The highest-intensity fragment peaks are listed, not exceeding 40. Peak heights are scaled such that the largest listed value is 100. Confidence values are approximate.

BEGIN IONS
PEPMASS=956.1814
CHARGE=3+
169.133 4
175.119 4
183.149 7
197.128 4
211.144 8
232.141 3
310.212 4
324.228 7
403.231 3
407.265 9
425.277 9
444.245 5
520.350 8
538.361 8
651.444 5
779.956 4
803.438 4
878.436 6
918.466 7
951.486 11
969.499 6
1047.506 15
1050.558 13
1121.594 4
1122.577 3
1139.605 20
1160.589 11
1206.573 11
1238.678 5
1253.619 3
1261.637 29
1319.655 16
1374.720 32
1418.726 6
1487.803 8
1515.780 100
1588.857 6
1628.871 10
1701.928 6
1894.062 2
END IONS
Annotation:
175.119: y_1 +R
403.231: y_3 +LD
1206.573: y_10
1319.655: y_11 +I
1418.726: y_12 +V
1515.780: y_13 +P
1628.871: y_14 +L
969.499: b_10
1139.605: b_12 +VA
1238.678: b_13 +V
951.486: b_10-18
1050.558: b_11-18
1121.594: b_12-18
1122.577: b_12-17
169.133: PV-28 internal
183.149: LP-28 internal
197.128: PV internal
211.144: LP internal
310.212: VLP internal
Proposed sequence: QILGQLDGGSVAVLPVID(-h2o)STNQYLLDR
Match confidence: 0.15
Competing matches: QILGQLDGGSVAVLPVIDS(-h2o)TNQYLLDR (0.10); QILGQLDGGSVAVLPVIDST(-h2o)NQYLLDR (0.10)
The site of the modification is ambiguous.
Neutral mass: 2865.522 Da

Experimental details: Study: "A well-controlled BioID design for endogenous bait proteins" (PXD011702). Material from Homo sapiens was analysed. Recorded for this sample: strain: HCT116; material: cells; treatment: doxorubicin and biotin; dose: doxorubicin 1 µM; biotin 50 µM; time: 24 h; medium: McCoy's 5A with dialyzed FBS; extract: streptavidin enrichment of biotinylated proteins. Peptides were generated by digestion with trypsin. Acquisition instrument: Q Exactive. Fragment peaks have been charge-reduced to 1+ wherever their charge could be determined.